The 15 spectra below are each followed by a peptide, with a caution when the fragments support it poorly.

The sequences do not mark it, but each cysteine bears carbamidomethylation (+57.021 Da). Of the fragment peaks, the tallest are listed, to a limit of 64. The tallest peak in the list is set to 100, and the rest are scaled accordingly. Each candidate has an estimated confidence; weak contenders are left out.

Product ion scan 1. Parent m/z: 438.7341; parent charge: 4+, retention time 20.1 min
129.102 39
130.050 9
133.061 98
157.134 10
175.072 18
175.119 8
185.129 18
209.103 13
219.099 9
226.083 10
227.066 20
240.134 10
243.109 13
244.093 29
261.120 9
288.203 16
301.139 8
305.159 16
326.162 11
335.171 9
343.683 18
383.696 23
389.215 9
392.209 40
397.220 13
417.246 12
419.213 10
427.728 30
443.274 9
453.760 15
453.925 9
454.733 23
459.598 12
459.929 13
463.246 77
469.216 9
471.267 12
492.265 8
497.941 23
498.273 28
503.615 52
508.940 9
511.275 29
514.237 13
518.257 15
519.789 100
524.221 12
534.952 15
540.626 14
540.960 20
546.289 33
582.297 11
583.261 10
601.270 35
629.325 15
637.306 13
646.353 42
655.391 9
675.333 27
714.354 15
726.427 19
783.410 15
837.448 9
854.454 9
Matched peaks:
133.061 y1
157.134 int. LA-CO
185.129 int. LA
209.103 int. AH
226.083 b2-H2O
227.066 b2-NH3
243.109 y2-H2O
244.093 b2
261.120 y2
301.139 b5(2+)
383.696 y6-NH3(2+)
389.215 y3
392.209 y6(2+)
419.213 y7-NH3(2+)
427.728 y7(2+)
454.733 y8-NH3(2+)
463.246 y8(2+)
471.267 int. NRSI
497.941 b13(3+)
498.273 b13(3+)+i
503.615 y13(3+)
511.275 y9-NH3(2+)
514.237 b4
518.257 y4
519.789 y9(2+)
540.626 b14(3+)
540.960 b14(3+)+i
583.261 b5-H2O
601.270 b5
629.325 y5-NH3
646.353 y5
714.354 b6
783.410 y6
854.454 y7
First choice: DQNRSILAAHKEKQN
Probability correct: 99%
Other contenders: -
Bond coverage: 12 of 14

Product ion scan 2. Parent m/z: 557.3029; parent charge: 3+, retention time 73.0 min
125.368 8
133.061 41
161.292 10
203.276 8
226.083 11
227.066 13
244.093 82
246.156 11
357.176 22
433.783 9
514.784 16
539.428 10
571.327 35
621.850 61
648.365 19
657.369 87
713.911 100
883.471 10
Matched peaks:
226.083 b2-H2O
227.066 b2-NH3
244.093 b2
246.156 y2
357.176 b3
514.784 y8(2+)
571.327 y9(2+)
621.850 y10(2+)
657.369 y11(2+)
713.911 y12(2+)
883.471 y7-NH3
First choice: DQLATLQQQLREAR
Probability correct: 99%
Other contenders: -
Bond coverage: 6 of 13

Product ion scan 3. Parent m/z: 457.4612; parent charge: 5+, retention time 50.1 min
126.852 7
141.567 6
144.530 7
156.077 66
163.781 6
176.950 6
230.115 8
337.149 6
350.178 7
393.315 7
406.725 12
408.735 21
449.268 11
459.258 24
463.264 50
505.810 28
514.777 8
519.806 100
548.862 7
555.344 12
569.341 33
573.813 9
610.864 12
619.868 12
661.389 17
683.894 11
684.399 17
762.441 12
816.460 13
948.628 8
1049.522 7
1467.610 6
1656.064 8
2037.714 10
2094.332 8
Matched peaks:
156.077 y1
230.115 int. TQ
350.178 b6(2+)
406.725 b7(2+)
408.735 y7(2+)
459.258 y8(2+)
463.264 b8(2+)
514.777 y9-NH3(2+)
519.806 b9(2+)
569.341 b10(2+)
573.813 y10(2+)
610.864 b11-H2O(2+)
619.868 b11(2+)
661.389 int. PARAHK
683.894 b12(2+)
684.399 b12(2+)+i
816.460 y7
First choice: DRDVGRLLIVTQTPARAHKH
Probability correct: 90%
Other contenders: -
Bond coverage: 9 of 19

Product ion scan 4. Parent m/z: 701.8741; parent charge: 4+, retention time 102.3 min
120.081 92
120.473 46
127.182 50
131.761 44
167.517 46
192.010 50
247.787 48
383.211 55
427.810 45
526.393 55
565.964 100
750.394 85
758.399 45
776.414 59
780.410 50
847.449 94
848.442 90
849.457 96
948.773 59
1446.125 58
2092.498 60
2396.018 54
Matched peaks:
120.081 imm(F)
565.964 b15(3+)
750.394 y7
758.399 b6-H2O
776.414 b6
847.449 b7
848.442 b15(2+)
849.457 y8
First choice: DRPFLFALAGQDRAHLFVGVYRAAN
Probability correct: 60%
Other contenders: -

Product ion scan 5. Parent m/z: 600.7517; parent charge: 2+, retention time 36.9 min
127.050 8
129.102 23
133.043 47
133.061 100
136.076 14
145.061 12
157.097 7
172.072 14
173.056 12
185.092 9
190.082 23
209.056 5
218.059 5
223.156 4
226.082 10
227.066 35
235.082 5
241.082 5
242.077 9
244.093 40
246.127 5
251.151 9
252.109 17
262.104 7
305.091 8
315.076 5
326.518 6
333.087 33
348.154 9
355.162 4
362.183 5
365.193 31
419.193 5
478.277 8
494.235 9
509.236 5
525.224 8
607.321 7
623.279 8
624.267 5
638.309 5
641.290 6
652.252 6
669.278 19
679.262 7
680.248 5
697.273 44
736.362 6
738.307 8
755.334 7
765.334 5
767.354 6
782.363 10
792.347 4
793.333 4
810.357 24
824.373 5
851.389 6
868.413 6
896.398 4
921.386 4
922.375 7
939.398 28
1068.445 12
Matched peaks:
133.043 imm(C(cam))
133.061 y1
145.061 a2
173.056 b2
218.059 int. GC
223.156 int. HI-CO
244.093 y2-H2O
251.151 int. HI
252.109 int. NH
262.104 y2
305.091 a3
315.076 b3-H2O
333.087 b3
365.193 int. LNH
478.277 int. LNHI
494.235 int. NHIE
509.236 int. HIEE
525.224 int. CLNH
623.279 y5-H2O
624.267 y5-NH3
641.290 y5
669.278 a6
679.262 b6-H2O
680.248 b6-NH3
697.273 b6
738.307 y6-NH3
755.334 y6
782.363 a7
792.347 b7-H2O
793.333 b7-NH3
810.357 b7
851.389 y7-NH3
868.413 y7
921.386 b8-H2O
922.375 b8-NH3
939.398 b8
1068.445 b9
First choice: DGCLNHIEEN
Probability correct: 99%
Other contenders: -
Bond coverage: 8 of 9

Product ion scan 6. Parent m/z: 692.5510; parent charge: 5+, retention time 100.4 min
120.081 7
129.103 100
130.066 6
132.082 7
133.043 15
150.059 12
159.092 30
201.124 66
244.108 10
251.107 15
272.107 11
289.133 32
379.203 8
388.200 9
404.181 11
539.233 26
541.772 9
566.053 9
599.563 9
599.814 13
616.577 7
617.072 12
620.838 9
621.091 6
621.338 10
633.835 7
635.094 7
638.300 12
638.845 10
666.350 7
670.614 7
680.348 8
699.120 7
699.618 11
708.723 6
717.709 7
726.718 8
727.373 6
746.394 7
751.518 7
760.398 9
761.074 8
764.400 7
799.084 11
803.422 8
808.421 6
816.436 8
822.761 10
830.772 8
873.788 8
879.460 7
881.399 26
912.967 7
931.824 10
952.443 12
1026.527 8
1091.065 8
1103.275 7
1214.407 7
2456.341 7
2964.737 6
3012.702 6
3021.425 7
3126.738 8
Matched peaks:
133.043 imm(C(cam))
150.059 y1
159.092 imm(W)
201.124 a2
251.107 y2
379.203 y3
388.200 int. VCK
404.181 y6-NH3(2+)
539.233 y4
541.772 b9(2+)
638.300 y5
727.373 b18(3+)
760.398 b19(3+)
816.436 b7
881.399 y7
952.443 y8
1026.527 b17(2+)
First choice: DLKTLMNHEWIRKADAEKVDIAGWVCKTM
Probability correct: 90%
Other contenders: -
Bond coverage: 12 of 28

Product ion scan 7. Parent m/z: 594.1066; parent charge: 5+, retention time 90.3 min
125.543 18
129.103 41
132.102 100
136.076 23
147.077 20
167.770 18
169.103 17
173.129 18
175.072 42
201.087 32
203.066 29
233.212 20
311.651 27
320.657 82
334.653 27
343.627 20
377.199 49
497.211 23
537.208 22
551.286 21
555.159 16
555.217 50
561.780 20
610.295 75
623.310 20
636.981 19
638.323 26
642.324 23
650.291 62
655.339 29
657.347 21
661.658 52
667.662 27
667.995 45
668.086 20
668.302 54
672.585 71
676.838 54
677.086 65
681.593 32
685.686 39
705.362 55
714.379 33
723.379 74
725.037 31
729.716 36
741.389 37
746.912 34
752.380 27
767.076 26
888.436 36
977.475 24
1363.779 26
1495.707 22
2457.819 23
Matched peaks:
132.102 y1
175.072 a2
203.066 b2
334.653 b6(2+)
537.208 b5-H2O
555.217 b5
650.291 b6-H2O
668.302 b6
723.379 y7-H2O
741.389 y7
752.380 b14(2+)
767.076 y22(3+)
888.436 b17(2+)
First choice: DSQHSLLGSQHSLLGSQHSLLGSQHSLL
Probability correct: 90%
Other contenders: -
Bond coverage: 7 of 27

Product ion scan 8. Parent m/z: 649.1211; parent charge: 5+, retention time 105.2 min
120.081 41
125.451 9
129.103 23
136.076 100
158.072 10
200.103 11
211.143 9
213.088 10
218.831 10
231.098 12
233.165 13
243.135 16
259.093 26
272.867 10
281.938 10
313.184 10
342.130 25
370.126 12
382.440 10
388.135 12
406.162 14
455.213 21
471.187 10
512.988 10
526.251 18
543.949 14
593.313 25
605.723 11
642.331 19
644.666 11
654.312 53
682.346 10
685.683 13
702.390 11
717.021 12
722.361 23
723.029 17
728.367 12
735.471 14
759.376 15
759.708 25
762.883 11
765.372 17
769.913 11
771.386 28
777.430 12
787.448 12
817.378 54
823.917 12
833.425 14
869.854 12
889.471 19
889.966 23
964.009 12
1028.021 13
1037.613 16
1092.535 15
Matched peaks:
120.081 imm(F)
136.076 imm(Y)
200.103 int. AQ
213.088 b2
231.098 int. EE-CO
243.135 int. EI
259.093 int. EE
342.130 b3
370.126 int. EEE-H2O
388.135 int. EEE
406.162 int. EEF
455.213 b4
526.251 b5
593.313 y16(3+)
642.331 y17(3+)
654.312 b6
728.367 y19(3+)
771.386 y20(3+)
817.378 b7
823.917 y15-H2O(2+)
889.471 y16(2+)
889.966 y16(2+)+i
First choice: DPEIAQYLEEEFIEDHAEKIRTLAGHTS
Probability correct: 90%
Other contenders: -
Bond coverage: 10 of 27

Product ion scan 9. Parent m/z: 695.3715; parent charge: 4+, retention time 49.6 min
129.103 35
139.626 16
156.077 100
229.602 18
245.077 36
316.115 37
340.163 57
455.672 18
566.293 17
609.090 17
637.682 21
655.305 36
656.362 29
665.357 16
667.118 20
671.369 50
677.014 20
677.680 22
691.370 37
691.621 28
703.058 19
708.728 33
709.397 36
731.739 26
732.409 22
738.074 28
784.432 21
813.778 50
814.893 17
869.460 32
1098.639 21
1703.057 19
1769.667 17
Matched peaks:
156.077 y1
245.077 b2
316.115 b3
340.163 y3
655.305 y6
708.728 b18(3+)
813.778 b21(3+)
First choice: DEALPKPRRSRTKSWTTISVEPSH
Probability correct: 60%
Other contenders: -

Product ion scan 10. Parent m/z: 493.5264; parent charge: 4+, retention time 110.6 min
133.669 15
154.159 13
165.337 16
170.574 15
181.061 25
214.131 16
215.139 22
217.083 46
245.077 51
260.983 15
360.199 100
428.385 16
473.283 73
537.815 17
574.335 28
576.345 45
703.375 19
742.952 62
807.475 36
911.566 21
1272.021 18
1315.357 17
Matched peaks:
214.131 int. GR
215.139 int. LT
217.083 a2
245.077 b2
360.199 y3
473.283 y4
574.335 y5
576.345 y15(3+)
703.375 y6
742.952 y13(2+)
807.475 y14(2+)
First choice: DEIEGLKRLLTETLGRQ
Probability correct: 90%
Other contenders: -
Bond coverage: 7 of 16

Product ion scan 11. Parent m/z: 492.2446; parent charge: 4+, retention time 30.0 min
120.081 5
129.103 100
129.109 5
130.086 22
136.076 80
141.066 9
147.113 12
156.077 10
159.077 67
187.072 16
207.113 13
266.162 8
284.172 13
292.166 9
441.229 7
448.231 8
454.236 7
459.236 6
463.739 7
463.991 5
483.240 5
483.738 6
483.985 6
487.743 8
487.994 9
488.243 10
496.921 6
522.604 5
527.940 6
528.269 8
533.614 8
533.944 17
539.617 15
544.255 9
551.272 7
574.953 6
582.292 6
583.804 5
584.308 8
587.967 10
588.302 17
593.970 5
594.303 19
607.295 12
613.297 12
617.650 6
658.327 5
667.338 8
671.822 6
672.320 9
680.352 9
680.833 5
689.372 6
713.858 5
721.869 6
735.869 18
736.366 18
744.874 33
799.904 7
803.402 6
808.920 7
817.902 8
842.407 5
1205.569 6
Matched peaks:
120.081 imm(F)
129.103 y1-H2O
130.086 y1-NH3
136.076 imm(Y)
147.113 y1
159.077 a2
187.072 b2
207.113 y3(2+)
266.162 y2-H2O
284.172 y2
292.166 int. YK
487.743 prec-H2O(4+)
487.994 prec-NH3(4+)
488.243 prec-NH3(4+)+i
496.921 y11(3+)
539.617 y12(3+)
544.255 y4
583.804 b9(2+)
593.970 y13(3+)
607.295 b14(3+)
617.650 y14(3+)
672.320 y5
680.352 y10(2+)
735.869 y11-H2O(2+)
736.366 y11-NH3(2+)
744.874 y11(2+)
808.920 y12(2+)
First choice: DAYKEFRQKQQMEHK
Probability correct: 99%
Other contenders: -
Bond coverage: 11 of 14

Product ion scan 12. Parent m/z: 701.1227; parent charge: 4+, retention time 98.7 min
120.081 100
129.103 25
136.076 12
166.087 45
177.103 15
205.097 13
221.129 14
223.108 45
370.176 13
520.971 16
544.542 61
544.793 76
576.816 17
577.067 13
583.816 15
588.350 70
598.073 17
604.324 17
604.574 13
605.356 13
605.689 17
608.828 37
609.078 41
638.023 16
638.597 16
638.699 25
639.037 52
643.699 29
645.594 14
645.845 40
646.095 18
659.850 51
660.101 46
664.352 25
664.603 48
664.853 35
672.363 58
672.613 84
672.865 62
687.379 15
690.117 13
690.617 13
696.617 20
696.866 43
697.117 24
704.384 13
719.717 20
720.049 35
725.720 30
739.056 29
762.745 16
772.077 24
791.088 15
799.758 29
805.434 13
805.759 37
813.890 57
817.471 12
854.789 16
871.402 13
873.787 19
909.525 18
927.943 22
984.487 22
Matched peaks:
120.081 imm(F)
166.087 y1
205.097 y2-H2O
223.108 y2
370.176 y3
520.971 b14(3+)
588.350 b10(2+)
605.356 b16(3+)
605.689 b16(3+)+i
643.699 b17(3+)
672.363 y24(4+)
672.613 y24(4+)+i
672.865 y24(4+)+2i
687.379 b18(3+)
696.617 prec-H2O(4+)
696.866 prec-NH3(4+)
697.117 prec-NH3(4+)+i
704.384 b6-NH3
725.720 b19(3+)
813.890 y15(2+)
817.471 b7-NH3
871.402 y16(2+)
927.943 y17(2+)
984.487 y18(2+)
First choice: DRRPPVILLDSAARPRDMDGVTFGF
Probability correct: 90%
Other contenders: -
Bond coverage: 13 of 24

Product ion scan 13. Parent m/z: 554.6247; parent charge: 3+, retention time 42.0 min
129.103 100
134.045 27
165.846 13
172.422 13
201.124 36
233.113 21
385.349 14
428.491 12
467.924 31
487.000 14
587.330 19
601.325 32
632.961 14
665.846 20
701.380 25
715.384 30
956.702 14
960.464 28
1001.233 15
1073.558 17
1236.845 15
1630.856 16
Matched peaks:
134.045 y1
201.124 a2
233.113 y2
601.325 b11(2+)
665.846 b12(2+)
701.380 b7
715.384 b13(2+)
First choice: DLKLSSGKKEDEVVD
Probability correct: 90%
Other contenders: -
Bond coverage: 5 of 14

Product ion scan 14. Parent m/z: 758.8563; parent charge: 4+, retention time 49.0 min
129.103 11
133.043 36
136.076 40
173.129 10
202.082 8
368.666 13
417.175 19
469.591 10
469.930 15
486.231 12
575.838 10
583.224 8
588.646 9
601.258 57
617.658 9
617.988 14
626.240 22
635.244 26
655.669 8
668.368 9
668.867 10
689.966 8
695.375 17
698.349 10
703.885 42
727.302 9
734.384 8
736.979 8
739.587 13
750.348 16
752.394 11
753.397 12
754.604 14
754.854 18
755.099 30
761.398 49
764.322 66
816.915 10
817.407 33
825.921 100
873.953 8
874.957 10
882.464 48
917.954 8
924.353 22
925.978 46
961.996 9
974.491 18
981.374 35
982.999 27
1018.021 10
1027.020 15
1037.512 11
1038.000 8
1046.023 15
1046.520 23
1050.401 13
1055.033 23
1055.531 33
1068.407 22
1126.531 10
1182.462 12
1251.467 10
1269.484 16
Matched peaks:
133.043 imm(C(cam))
136.076 imm(Y)
202.082 int. SN
469.591 y12(3+)
469.930 y12(3+)+i
486.231 b4
588.646 y15(3+)
601.258 b5
617.658 y16(3+)
617.988 y16(3+)+i
626.240 b11-H2O(2+)
635.244 b11(2+)
655.669 y17(3+)
668.368 y11(2+)
668.867 y11(2+)+i
695.375 y12-NH3(2+)
703.885 y12(2+)
752.394 y13-H2O(2+)
754.604 prec-NH3(4+)
754.854 prec-NH3(4+)+i
755.099 prec-NH3(4+)+2i
761.398 y13(2+)
764.322 b6
816.915 y14-H2O(2+)
817.407 y14-NH3(2+)
825.921 y14(2+)
873.953 y15-NH3(2+)
882.464 y15(2+)
924.353 b7
925.978 y16(2+)
974.491 y17-NH3(2+)
981.374 b8
982.999 y17(2+)
1046.023 y19-H2O(2+)
1046.520 y19-NH3(2+)
1050.401 b9-H2O
1055.033 y19(2+)
1055.531 y19(2+)+i
1068.407 b9
1126.531 y20-NH3(2+)
1251.467 b11-H2O
1269.484 b11
First choice: DRVDDYCGSNSLEDAGENTKRRRTAF
Probability correct: 90%
Other contenders: -
Bond coverage: 12 of 25

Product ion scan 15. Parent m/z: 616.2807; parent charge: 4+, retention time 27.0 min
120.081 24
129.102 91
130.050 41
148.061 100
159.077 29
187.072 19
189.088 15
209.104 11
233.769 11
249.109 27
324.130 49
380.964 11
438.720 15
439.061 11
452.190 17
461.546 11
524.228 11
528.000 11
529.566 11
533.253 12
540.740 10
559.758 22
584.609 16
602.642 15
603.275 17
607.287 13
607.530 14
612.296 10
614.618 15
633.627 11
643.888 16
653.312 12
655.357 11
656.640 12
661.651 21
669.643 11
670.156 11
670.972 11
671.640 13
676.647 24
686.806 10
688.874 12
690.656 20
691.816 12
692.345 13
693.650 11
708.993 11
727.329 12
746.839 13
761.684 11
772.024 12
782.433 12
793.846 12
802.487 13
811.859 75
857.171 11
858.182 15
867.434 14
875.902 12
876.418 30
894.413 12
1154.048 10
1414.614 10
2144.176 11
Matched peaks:
120.081 imm(F)
130.050 y1-H2O
148.061 y1
159.077 a2
187.072 b2
249.109 y2
324.130 b3
438.720 y8(2+)
452.190 b4
529.566 b15(3+)
633.627 b18(3+)
676.647 b19(3+)
692.345 y6
793.846 b15(2+)
First choice: DAHQSTFSHSSKEGSPSKEVSTE
Probability correct: 90%
Other contenders: -
Bond coverage: 9 of 22

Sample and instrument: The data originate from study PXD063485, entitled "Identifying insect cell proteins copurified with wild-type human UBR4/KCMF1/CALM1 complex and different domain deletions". Taxonomy: Trichoplusia ni. Recorded for this sample: strain: High Five cells; material: purified recombinant human UBR4/KCMF1/CALM1 complex with copurified insect proteins; extract: HisTrap affinity and size-exclusion purification. Protease for the digest: Asp-N. Instrument used: Orbitrap Exploris 480. Fragmentation used: HCD.